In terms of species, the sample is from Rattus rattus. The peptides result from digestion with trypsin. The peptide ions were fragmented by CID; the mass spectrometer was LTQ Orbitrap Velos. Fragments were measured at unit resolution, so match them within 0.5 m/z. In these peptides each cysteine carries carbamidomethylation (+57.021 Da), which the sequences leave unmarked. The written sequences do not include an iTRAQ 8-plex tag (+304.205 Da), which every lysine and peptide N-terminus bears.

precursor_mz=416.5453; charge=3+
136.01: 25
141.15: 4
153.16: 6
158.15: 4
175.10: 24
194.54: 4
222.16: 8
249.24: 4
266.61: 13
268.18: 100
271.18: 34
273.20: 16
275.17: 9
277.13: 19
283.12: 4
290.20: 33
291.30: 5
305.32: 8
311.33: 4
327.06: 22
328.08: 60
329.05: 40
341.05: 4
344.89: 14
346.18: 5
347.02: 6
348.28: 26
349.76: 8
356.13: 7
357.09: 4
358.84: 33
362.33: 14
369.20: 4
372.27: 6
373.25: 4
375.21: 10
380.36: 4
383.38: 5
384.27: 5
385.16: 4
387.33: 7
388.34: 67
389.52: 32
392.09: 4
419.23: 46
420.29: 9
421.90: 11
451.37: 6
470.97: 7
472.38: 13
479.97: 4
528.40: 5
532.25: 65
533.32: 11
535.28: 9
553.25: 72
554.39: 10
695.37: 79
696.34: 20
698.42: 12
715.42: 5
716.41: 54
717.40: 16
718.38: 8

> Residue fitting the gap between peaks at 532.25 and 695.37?
The match is tyrosine (Y): gap 163.12, residue mass 163.06.

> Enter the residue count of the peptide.
Peptide length = 7 residues.

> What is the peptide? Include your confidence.
TM(ox)YLEDR
Match confidence: high, 99%
Runners-up: none close

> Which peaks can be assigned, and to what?
y1 175.10 | y2 290.20 | y3 419.23 | y4 532.25 | y4++ 266.61 | y5 695.37 | y5++ 348.28 | y6++ 421.90 | b2 553.25 | b3 716.41 | y1-NH3 158.15 | y2-NH3 273.20 | b2-H2O 535.28 | b3-H2O 698.42 | immonium Y 136.01 | y3 isotope 420.29 | y4 isotope 533.32 | b2 isotope 554.39 | y5 isotope 696.34 | b3 isotope 717.40

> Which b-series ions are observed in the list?
b2 and b3.